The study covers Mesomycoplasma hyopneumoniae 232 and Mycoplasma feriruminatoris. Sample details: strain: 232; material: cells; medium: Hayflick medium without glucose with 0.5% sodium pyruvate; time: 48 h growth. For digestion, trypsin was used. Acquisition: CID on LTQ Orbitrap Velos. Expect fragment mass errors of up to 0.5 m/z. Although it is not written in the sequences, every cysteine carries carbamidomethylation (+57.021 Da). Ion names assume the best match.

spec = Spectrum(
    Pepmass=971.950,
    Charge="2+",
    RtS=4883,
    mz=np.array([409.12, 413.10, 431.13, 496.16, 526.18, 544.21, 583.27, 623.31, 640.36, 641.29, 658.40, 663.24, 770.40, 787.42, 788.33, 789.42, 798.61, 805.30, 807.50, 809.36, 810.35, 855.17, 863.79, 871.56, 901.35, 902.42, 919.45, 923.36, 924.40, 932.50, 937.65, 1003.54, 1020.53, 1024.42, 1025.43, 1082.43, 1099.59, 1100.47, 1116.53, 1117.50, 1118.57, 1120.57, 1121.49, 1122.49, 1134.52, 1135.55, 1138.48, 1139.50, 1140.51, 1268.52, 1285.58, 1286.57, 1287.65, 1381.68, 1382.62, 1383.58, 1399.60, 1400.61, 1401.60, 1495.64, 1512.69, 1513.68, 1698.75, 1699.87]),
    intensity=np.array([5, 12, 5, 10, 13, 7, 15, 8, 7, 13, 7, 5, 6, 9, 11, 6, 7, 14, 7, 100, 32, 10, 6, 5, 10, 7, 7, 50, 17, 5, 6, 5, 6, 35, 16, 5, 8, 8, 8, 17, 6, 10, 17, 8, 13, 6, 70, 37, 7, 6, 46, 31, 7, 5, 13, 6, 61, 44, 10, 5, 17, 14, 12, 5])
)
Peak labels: y3 at 409.12; b4-H2O at 413.10; b4 at 431.13; y4 at 496.16; b5-H2O at 526.18; b5 at 544.21; y5 at 583.27; b6-H2O at 640.36; b6-NH3 at 641.29; b6 at 658.40; b7-H2O at 787.42; b7-NH3 at 788.33; b7-NH3 M+1 at 789.42; b7 at 805.30; y14^2+ at 807.50; y7 at 809.36; y7 M+1 at 810.35; b8-H2O at 901.35; b8 at 919.45; y8 at 923.36; y8 M+1 at 924.40; b9-NH3 at 1003.54; b9 at 1020.53; y9 at 1024.42; y9 M+1 at 1025.43; b10-H2O at 1116.53; b10-NH3 at 1117.50; b10-NH3 M+1 at 1118.57; y10-H2O at 1120.57; y10-NH3 at 1121.49; y10-NH3 M+1 at 1122.49; b10 at 1134.52; b10 M+1 at 1135.55; y10 at 1138.48; y10 M+1 at 1139.50; y11-NH3 at 1268.52; y11 at 1285.58; y11 M+1 at 1286.57; y12-H2O at 1381.68; y12-NH3 at 1382.62; y12-NH3 M+1 at 1383.58; y12 at 1399.60; y12 M+1 at 1400.61; y13-NH3 at 1495.64; y13 at 1512.69; y13 M+1 at 1513.68
First choice: TDLTLNFNTNPESSFDK - probable
Molecular formula: C84H127N21O32
Calculated mass: 1941.8956 Da
Bond coverage: 11 of 16
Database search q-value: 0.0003
Precursor neutral mass: 1941.885 Da
Order not fixed by the main ion series: T1-L3, P11-E12, F15-K17